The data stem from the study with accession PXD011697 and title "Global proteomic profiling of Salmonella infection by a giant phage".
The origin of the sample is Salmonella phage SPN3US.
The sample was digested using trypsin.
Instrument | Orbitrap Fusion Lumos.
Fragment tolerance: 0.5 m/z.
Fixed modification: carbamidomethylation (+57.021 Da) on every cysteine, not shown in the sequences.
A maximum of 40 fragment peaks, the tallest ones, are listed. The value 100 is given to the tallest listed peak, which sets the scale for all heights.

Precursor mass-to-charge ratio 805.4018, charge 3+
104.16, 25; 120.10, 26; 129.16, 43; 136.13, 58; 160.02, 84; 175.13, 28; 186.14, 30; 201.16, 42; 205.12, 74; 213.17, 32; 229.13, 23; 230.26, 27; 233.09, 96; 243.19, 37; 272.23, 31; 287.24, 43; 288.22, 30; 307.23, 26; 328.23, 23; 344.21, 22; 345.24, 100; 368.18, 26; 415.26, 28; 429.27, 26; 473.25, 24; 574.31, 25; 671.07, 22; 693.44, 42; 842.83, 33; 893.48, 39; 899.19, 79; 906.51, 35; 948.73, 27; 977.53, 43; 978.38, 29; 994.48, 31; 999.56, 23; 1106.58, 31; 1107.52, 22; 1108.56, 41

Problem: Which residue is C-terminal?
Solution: Lysine (K).

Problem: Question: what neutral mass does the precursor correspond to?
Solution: M = (m/z − 1.00728) × 3 = 2413.184 Da.

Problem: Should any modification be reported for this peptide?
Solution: No, nothing to report.

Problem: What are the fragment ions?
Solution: 345.24 [y3 +PTK]; 473.25 [y4 +K]; 574.31 [y5 +T]; 906.51 [y8 +ANF]; 977.53 [y9 +A]; 1106.58 [y10 +E]; 671.07 [y12++ +AY]; 842.83 [y15++ +DID]; 899.19 [y16++ +L]; 948.73 [y17++ +V]; 233.09 [b2 +MT]; 129.16 [y1-H2O]; 328.23 [y3-NH3]; 205.12 [a2]; 120.10 [Imm-F]; 136.13 [Imm-Y]; 978.38 [y9 iso1]; 1107.52 [y10 iso1]

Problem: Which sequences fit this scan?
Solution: {"MTGQTVLDIDAYEAANFTKPTK": "99%"}

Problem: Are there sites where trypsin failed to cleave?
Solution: It has none.

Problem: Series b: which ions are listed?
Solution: b2.

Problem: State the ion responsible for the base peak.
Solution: The peak at m/z 345.24 comes from y3, that is, the last 3 residues (PTK), charge 1+.